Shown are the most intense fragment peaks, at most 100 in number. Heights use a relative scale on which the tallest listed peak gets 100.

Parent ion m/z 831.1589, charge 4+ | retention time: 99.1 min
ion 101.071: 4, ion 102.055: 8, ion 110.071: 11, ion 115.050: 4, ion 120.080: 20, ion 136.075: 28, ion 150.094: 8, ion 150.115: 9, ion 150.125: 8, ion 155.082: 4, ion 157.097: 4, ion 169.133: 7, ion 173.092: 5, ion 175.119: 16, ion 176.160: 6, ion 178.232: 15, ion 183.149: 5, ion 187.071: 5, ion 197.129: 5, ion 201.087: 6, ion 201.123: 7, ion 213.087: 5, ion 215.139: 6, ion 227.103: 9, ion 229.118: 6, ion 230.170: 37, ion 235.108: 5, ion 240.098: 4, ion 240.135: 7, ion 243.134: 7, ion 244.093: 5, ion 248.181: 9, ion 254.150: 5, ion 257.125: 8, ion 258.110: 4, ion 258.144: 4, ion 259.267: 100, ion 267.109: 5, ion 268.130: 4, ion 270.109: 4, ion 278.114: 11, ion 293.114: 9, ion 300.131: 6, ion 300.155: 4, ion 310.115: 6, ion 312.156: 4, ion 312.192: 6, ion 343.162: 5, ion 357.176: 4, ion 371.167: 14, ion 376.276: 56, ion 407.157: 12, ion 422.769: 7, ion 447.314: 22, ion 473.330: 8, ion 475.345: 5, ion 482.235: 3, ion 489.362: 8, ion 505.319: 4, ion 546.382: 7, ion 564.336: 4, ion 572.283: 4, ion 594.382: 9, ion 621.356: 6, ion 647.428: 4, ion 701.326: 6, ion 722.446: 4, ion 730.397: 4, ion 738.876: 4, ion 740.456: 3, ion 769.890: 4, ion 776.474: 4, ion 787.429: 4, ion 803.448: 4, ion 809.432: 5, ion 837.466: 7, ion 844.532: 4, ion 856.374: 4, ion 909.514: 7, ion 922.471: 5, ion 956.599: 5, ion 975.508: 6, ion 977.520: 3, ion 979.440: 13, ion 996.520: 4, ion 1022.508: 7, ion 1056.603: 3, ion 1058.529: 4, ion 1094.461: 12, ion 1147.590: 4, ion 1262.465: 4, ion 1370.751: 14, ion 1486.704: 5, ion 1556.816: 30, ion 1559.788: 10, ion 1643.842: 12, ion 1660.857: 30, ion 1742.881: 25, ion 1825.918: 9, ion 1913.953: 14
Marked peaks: 175.119 y1+, 572.283 y4+, 701.326 y5+, 979.440 y7+, 1094.461 y8+, 844.532 b4+, 422.769 b4++, 564.336 b6++, 621.356 b7++, 1370.751 b8+, 1556.816 b10+, 1742.881 b12+, 922.471 b13++, 1022.508 b15++, 1825.918 b13-H2O+, 258.110 int. ADA, 300.155 int. AID, 102.055 imm. E, 120.080 imm. F, 136.075 imm. Y, 230.170 intact tag
Shortlist: {"[TMT6plex]-EAGK[TMT6plex]PWNEADADTAEAIDFMEYYAR": "probable, 90%"}
Mods: a TMT 6/10/11-plex tag on the N-terminus and a TMT 6/10/11-plex tag on K4
Molecular formula: C142[13C]8H219N33[15N]2O48S
Error: +10.9 ppm
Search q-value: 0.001
Organism: Bacillus subtilis
Measured neutral mass: 3320.606 Da

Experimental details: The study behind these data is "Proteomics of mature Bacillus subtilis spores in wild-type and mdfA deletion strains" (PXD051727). Organism of origin: Bacillus subtilis PY79. The sample: strain: PY79; material: mature spores; extract: high pH reversed-phase peptide fraction; fraction: 2. Protease for the digest: trypsin. Note that the instrument was Orbitrap Fusion.